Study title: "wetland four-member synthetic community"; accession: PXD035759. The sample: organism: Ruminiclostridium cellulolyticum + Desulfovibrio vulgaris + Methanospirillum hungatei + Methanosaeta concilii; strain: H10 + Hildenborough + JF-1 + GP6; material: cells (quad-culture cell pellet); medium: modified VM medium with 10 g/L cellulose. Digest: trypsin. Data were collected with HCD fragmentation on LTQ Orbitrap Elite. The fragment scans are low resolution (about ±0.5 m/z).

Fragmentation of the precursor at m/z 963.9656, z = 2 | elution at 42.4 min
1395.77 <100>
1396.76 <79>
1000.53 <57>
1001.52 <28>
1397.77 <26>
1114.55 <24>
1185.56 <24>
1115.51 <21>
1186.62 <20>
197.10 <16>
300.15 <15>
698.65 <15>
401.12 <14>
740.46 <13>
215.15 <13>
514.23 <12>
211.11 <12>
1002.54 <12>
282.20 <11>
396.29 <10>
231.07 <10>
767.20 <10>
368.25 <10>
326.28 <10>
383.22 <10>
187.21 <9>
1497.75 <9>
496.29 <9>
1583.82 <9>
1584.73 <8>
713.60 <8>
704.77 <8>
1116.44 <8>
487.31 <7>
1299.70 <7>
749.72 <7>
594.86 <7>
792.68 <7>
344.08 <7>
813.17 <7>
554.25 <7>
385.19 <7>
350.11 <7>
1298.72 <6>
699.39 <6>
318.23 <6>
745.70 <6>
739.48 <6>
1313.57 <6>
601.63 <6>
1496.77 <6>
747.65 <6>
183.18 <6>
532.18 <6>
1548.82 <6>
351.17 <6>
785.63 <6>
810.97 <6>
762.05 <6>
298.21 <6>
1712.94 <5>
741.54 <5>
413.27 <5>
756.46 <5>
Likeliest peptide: ITESTPLANPYWEYSR
Estimated probability: 99%
Error: +0.4 ppm
Bonds covered: 10 of 15
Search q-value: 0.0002
Protein's organism: Ruminiclostridium cellulolyticum
Neutral mass: 1925.917 Da
Residues the ladder does not order: I1-T2, P10-Y11, E13-R16
Ion assignments: 554.25 (y4), 740.46 (y5), 1000.53 (y7), 1114.55 (y8), 1185.56 (y9), 1298.72 (y10), 1395.77 (y11), 698.65 (y11(2+)), 1496.77 (y12), 1583.82 (y13), 792.68 (y13(2+)), 1712.94 (y14), 215.15 (b2), 532.18 (b5), 197.10 (b2-H2O), 326.28 (b3-H2O), 413.27 (b4-H2O), 514.23 (b5-H2O), 187.21 (a2), 741.54 (y5 M+1), 1001.52 (y7 M+1), 1115.51 (y8 M+1), 1186.62 (y9 M+1), 1396.76 (y11 M+1), 1584.73 (y13 M+1)